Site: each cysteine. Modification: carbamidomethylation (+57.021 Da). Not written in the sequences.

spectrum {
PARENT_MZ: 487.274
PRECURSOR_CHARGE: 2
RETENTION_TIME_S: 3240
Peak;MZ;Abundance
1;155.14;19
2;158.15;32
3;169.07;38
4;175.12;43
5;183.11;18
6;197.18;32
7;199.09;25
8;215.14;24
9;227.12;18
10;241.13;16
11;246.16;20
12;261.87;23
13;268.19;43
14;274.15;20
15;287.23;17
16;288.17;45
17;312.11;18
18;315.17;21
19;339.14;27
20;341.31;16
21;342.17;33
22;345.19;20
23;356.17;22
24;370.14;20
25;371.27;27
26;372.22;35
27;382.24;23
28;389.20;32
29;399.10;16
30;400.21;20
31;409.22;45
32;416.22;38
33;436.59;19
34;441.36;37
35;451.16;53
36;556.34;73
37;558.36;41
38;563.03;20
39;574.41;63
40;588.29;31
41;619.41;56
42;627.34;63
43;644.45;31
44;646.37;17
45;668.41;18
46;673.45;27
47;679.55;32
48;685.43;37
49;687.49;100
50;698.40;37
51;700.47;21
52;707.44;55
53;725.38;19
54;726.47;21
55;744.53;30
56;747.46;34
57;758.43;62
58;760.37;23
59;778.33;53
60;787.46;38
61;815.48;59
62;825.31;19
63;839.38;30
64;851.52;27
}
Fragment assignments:
246.16: y2
287.23: b4
345.19: y3
382.24: b5-H2O
400.21: b5
574.41: y5
687.49: y6
758.43: y7
815.48: y8
Matches:
* ASGALNDVVK | almost certain
Mods: none | Calculated mass: 972.5240 Da | Share of listed intensity explained: 18% | Backbone bonds with an ion: 6 of 9 | Neutral mass: 972.533 Da | Residues whose order the peaks leave open: A1-S2, N6-D7, V9-K10

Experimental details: The specimen is from Leishmania donovani. Recorded for this sample: strain: HU3; material: promastigote cells; time: mid-logarithmic growth phase; medium: RPMI with 10% fetal bovine serum and hemin. Cleavage enzyme: trypsin. Instrument | LTQ Orbitrap Velos. MS2 resolution: low (0.5 m/z tolerance).